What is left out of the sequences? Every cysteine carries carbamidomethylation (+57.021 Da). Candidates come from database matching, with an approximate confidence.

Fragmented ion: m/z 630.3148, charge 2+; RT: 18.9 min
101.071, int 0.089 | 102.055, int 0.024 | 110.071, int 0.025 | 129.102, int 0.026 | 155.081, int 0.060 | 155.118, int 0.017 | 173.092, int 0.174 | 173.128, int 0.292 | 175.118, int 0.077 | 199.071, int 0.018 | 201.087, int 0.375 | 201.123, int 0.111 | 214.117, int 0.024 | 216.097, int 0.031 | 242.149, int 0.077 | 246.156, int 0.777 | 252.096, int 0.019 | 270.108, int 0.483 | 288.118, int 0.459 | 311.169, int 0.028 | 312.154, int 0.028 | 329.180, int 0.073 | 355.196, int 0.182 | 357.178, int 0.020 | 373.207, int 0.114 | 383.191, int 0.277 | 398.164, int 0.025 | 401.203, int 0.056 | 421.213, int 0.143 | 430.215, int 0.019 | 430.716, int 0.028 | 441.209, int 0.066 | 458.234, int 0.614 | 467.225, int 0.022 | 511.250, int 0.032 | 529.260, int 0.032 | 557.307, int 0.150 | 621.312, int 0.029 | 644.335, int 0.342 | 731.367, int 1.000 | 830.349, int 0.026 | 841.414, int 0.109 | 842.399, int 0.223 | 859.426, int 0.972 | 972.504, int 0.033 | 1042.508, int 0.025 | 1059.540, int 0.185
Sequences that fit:
- AESIQSSVPDAR [99%]
Mods: none | Monoisotopic mass: 1258.6153 Da | Error: -0.2 ppm | Intensity explained: 94% | Bond coverage: 9 of 11 | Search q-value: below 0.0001 | Species: Nezara viridula | Measured neutral mass: 1258.615 Da
Peak labels: 175.12 y1 +R, 246.16 y2 +A, 458.23 y4 +PD, 557.31 y5 +V, 644.34 y6 +S, 731.37 y7 +S, 859.43 y8 +Q, 430.22 y8++, 972.50 y9 +I, 1059.54 y10 +S, 201.09 b2 +AE, 288.12 b3 +S, 401.20 b4 +I, 529.26 b5 +Q, 441.21 y4-NH3, 357.18 y7-H2O++, 841.41 y8-H2O, 842.40 y8-NH3, 421.21 y8-H2O++, 1042.51 y10-NH3, 270.11 b3-H2O, 383.19 b4-H2O, 511.25 b5-H2O, 173.09 a2, 373.21 a4, 621.31 precursor-H2O++, 173.13 internal-SI-CO, 201.12 internal-SI, 216.10 internal-QS, 242.15 internal-IQ, 311.17 internal-SIQ-H2O, 312.15 internal-VPD, 329.18 internal-SIQ, 101.07 imm Q, 102.06 imm E

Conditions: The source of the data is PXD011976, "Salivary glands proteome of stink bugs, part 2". The analysed material came from Nezara viridula. Protease for the digest: trypsin. Recorded on Q Exactive Plus.